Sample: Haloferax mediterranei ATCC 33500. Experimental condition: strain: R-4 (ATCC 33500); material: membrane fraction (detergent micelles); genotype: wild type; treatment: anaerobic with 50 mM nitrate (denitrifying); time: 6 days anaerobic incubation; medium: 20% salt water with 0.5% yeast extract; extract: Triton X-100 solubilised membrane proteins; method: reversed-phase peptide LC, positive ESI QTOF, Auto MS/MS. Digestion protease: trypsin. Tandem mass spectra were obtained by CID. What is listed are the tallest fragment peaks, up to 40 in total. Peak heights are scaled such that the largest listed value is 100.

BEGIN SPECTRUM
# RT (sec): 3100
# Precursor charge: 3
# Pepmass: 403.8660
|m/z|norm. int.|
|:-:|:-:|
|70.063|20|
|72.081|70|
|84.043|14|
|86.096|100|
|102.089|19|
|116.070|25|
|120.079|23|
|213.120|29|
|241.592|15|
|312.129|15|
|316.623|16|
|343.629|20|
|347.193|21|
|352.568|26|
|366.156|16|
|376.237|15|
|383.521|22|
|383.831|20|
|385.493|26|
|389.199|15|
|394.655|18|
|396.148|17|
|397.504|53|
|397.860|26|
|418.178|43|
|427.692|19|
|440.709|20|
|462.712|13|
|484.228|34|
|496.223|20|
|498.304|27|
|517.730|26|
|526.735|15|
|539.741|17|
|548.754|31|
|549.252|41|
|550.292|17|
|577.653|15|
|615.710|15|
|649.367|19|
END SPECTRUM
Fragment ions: none
Sequence: unknown
Precursor neutral mass: 1208.576 Da